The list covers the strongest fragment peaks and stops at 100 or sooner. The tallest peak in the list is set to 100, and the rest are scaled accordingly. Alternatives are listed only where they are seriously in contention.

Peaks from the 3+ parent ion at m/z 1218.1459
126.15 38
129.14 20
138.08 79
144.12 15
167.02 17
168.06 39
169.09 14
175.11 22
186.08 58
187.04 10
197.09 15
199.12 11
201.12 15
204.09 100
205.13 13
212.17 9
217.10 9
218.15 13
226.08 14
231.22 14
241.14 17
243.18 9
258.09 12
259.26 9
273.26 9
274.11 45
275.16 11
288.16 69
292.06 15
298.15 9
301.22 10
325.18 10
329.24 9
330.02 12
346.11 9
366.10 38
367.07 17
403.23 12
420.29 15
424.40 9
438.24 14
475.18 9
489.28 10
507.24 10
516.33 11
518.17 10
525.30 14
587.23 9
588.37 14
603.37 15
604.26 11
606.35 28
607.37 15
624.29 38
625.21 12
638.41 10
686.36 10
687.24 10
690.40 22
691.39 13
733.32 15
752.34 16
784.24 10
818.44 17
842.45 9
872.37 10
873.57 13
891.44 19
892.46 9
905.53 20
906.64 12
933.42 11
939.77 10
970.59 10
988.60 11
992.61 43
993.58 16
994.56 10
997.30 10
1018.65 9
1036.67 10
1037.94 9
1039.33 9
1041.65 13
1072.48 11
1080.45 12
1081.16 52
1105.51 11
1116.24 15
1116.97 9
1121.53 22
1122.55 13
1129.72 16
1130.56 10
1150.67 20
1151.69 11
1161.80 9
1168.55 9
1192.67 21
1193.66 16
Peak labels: none made
Sequences that fit: unassigned
Neutral mass: 3651.416 Da

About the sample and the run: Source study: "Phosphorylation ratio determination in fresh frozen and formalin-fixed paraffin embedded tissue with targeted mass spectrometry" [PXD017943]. Sampled organism(s): Homo sapiens. Sample conditions: material: fresh frozen brain tissue; clinical group: normal brain. MS instrument: Orbitrap Fusion Lumos. Fragment masses are of low resolution, good to about 0.5 m/z.